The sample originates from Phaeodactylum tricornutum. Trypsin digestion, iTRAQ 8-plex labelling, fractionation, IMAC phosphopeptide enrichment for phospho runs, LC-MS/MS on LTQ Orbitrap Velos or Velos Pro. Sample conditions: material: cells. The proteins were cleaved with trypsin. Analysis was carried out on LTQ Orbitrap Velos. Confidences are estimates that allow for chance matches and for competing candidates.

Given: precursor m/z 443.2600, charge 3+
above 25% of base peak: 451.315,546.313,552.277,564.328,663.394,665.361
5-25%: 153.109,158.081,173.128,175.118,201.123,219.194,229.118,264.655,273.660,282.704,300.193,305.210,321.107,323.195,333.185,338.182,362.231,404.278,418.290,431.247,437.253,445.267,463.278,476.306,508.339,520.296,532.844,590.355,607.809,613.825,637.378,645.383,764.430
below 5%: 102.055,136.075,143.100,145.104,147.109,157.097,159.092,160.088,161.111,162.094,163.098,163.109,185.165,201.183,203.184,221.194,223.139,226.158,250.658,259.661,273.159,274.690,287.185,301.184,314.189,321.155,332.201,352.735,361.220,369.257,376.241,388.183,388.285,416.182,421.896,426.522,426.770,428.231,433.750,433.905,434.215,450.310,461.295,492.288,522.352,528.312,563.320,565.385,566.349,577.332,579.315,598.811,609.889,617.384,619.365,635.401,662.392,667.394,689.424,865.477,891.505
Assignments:
y1 +R: 175.118
y2 +Y: 338.182
y3 +V: 437.253
y4 +D: 552.277
y5 +I: 665.361
y5^2: 333.185
y6 +V: 764.430
y7 +T: 865.477
b1 +[+304.2054]-G: 362.231
b2 +T: 463.278
b3 +T: 564.328
b4 +V: 663.394
b6 +ID: 891.505
y2-NH3: 321.155
b2-H2O: 445.267
b3-H2O: 546.313
b4-H2O: 645.383
a4: 635.401
internal TV-CO: 173.128
internal TV: 201.123
internal ID: 229.118
Imm-Y: 136.075
intact tag: 305.210
Candidate: [+304.2054]-GTTVIDVYR, probability 90%
Molecular formula: C52[13C]7H98N15[15N]O18
Mass error: +9.9 ppm
Share of listed intensity explained: 51%
Cleavages seen: 8 of 8
Protein's organism: Phaeodactylum tricornutum
Precursor neutral mass: 1326.758 Da